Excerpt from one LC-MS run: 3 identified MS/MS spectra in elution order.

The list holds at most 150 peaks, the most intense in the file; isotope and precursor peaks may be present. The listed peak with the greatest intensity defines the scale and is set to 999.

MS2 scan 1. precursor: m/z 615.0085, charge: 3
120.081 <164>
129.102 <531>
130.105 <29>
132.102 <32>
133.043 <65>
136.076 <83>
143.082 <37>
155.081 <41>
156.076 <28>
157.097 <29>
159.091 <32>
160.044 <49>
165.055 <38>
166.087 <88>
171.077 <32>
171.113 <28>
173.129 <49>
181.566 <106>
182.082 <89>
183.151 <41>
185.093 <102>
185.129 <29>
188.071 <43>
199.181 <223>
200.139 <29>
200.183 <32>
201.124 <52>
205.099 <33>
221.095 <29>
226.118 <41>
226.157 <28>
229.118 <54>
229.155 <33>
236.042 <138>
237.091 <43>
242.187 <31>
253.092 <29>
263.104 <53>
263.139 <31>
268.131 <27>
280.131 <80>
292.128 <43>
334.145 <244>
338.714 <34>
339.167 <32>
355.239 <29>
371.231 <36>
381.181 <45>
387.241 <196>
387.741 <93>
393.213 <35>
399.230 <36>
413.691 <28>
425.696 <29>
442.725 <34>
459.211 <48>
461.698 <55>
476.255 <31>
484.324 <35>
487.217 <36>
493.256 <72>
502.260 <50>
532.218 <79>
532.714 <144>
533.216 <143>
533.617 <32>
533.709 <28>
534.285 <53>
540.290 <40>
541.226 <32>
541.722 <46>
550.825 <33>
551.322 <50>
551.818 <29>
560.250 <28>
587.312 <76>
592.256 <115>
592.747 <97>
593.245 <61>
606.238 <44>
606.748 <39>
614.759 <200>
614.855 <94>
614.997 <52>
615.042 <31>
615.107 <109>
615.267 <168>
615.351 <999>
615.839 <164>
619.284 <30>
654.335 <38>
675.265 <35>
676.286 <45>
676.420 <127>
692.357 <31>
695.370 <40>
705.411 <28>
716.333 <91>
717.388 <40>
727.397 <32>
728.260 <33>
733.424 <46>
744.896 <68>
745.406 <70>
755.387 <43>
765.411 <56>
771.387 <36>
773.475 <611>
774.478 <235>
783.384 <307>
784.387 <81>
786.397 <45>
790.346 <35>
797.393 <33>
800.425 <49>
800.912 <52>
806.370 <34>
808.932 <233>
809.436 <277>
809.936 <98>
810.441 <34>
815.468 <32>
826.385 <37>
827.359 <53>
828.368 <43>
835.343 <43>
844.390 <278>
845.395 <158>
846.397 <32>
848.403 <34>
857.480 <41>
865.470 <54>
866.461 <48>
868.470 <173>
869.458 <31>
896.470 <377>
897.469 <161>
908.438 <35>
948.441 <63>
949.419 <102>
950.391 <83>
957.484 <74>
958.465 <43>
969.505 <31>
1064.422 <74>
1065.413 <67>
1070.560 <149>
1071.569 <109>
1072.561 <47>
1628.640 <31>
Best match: LIQVERSEDPPKRIY
Probability: 95%
Also possible: n/a
Mods: none; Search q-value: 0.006
Peak assignments: 773.475 y(6), 809.436 y(13)²⁺+i, 774.478 y(6)+i, 808.932 y(13)²⁺, 199.181 a(2), 387.241 y(6)²⁺, 1070.560 b(9), 676.420 y(5), 1071.569 b(9)+i, 809.936 y(13)²⁺+2i, 387.741 y(6)²⁺+i, 182.082 y(1), 136.076 immonium Y, 744.896 y(12)²⁺, 865.470 y(14)²⁺, 800.425 y(13)-NH3²⁺, 695.370 y(11)²⁺, 338.714 y(5)²⁺, 810.441 y(13)²⁺+3i, 200.183 a(2)+i, 355.239 b(3)

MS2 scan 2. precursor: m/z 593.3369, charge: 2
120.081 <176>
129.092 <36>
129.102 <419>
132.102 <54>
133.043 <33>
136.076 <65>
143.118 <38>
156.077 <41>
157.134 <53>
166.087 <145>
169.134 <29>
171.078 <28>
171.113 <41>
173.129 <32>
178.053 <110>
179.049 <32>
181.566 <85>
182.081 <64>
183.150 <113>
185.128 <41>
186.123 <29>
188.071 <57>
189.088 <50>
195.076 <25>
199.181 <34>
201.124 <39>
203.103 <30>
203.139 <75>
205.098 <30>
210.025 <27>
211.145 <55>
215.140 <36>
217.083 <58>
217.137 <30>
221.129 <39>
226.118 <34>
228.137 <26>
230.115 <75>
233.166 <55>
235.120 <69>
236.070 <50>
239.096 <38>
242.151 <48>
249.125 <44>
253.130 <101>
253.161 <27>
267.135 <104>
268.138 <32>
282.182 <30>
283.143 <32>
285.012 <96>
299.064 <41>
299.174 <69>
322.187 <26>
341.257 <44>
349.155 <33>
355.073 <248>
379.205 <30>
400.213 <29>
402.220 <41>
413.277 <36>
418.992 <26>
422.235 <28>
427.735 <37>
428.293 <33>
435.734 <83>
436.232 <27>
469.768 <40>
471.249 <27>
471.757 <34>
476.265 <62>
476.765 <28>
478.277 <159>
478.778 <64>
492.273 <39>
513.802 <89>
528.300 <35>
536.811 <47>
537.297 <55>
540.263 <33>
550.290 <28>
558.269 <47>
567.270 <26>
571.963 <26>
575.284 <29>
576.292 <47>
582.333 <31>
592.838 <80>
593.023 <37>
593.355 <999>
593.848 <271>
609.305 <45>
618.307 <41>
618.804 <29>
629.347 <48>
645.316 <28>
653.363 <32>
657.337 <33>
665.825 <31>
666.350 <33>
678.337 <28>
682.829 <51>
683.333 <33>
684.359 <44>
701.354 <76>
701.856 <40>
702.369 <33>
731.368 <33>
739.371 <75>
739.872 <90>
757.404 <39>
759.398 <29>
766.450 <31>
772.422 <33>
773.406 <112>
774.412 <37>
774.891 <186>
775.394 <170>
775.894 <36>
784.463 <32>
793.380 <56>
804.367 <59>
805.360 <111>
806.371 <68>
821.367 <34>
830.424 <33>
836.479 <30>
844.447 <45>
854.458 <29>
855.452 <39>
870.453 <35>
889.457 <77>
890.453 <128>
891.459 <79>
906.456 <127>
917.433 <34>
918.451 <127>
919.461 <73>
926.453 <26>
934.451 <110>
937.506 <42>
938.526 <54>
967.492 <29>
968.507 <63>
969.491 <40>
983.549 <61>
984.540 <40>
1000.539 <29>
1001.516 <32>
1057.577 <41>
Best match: KC(+57.02)IGKDAPIAL
Probability: 90%
Also possible: n/a
Mods: carbamidomethylation on C2
Peak assignments: 773.406 b(7), 435.734 b(8)²⁺, 203.139 y(2), 983.549 b(9), 132.102 y(1), 684.359 b(6)-H2O, 402.220 b(3), 185.128 y(2)-H2O, 1057.577 y(10), 492.273 b(9)²⁺, 774.412 b(7)+i, 413.277 y(4), 870.453 b(8), 133.043 immonium C(cam), 702.369 b(6), 784.463 y(8), 766.450 y(8)-H2O, 436.232 b(8)²⁺+i

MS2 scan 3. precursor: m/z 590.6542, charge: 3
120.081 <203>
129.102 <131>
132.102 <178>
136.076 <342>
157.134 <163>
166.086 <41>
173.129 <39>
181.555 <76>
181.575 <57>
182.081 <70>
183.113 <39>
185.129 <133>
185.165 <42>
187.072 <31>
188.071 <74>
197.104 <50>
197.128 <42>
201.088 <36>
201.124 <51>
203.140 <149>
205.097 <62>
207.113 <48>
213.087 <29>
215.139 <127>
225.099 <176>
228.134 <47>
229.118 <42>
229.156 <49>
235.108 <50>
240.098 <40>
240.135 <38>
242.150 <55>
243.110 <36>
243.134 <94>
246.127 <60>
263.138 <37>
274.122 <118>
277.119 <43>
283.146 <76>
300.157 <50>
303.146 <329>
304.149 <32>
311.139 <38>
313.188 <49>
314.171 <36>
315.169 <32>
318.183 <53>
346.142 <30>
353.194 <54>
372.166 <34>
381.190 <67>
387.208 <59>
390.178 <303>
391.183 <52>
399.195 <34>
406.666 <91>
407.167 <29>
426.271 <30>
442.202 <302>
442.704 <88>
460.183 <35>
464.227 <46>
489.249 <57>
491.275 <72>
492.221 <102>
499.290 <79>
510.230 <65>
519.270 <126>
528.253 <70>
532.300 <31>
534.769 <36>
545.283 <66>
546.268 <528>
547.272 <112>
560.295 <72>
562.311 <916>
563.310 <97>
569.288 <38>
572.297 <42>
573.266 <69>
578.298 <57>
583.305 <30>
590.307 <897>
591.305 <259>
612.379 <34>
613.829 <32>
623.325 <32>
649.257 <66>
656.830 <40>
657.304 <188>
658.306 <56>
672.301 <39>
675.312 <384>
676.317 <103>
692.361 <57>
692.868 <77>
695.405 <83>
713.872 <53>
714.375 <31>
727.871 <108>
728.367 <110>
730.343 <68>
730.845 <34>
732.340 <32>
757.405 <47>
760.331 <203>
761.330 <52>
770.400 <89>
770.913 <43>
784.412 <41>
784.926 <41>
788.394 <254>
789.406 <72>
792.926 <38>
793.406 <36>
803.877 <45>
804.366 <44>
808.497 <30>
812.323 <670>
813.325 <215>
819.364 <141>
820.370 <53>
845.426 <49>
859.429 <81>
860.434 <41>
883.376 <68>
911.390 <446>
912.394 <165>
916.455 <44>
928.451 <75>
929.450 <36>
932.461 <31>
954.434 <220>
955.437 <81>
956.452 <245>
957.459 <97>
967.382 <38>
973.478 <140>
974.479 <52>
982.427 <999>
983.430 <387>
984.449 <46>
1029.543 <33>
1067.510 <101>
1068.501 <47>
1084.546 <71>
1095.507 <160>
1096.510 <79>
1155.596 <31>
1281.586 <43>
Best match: IDDREMPVKVEAAIAL
Probability: 90%
Also possible: n/a
Mods: none; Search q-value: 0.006
Peak assignments: 956.452 b(8), 760.331 b(6), 132.102 y(1), 203.140 y(2), 185.129 y(2)-H2O, 728.367 b(13)²⁺+i, 727.871 b(13)²⁺, 957.459 b(8)+i, 928.451 a(8), 1084.546 b(9), 761.330 b(6)+i, 201.124 a(2), 229.118 b(2), 784.412 b(14)²⁺, 656.830 b(11)²⁺, 929.450 a(8)+i, 732.340 a(6), 583.305 b(10)-H2O²⁺
Likely interfering peptide: YFDRDDVALEGVSHF (3+, m/z 590.61): 166.086 y(1), 303.146 y(2), 311.139 b(2), 390.178 y(3), 489.249 y(4), 546.268 y(5), 675.312 y(6), 788.394 y(7), 812.323 b(6), 859.429 y(8), 911.390 b(7), 982.427 b(8), 1095.507 b(9)

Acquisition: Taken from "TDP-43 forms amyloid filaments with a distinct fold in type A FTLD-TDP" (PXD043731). The sample derives from Homo sapiens. Proteins were digested with chymotrypsin. Setup: Orbitrap Eclipse, HCD.